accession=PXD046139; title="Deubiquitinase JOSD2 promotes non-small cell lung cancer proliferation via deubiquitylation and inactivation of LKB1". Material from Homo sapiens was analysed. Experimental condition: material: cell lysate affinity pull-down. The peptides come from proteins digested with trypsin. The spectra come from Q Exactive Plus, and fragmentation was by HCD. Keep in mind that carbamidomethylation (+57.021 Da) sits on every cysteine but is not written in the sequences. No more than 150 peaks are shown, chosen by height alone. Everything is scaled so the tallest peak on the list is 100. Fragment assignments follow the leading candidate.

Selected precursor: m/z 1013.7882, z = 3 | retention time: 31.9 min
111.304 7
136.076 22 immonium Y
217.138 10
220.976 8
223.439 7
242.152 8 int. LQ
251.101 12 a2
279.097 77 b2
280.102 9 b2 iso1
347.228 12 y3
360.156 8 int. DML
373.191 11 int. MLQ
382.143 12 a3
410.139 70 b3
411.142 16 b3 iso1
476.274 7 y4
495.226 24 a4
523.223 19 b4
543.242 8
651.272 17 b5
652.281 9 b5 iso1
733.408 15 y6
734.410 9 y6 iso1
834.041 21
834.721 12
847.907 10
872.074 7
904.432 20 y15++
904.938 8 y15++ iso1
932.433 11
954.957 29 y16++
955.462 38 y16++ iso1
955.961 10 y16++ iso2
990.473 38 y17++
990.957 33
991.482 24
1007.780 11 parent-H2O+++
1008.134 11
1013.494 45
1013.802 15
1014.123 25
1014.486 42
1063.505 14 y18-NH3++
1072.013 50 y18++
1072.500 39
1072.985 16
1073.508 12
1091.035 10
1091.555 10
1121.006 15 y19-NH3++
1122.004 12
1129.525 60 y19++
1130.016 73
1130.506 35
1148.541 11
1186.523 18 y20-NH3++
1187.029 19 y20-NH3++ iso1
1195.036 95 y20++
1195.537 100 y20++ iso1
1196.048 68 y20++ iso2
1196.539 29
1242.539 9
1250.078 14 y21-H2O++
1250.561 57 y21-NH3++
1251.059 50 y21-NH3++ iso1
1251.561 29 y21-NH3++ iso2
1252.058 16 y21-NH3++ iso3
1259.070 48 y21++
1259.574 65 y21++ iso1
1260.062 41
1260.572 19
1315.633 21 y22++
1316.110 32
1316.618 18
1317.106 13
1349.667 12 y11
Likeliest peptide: YDMLQMDYATNTQDEEETKKEESLK 0.99
Modified residues: none; Formula: C127H199N31O51S2; Calculated mass: 3038.3373 Da; Matched intensity: 65%; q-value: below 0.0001; Protein: Poly [ADP-ribose] polymerase 2 (PARP2, Q9UGN5); Position in protein: 201-225; Residues the ladder does not order: Y1-D2, N11-D14, E15-K19, K20-E21, S23-K25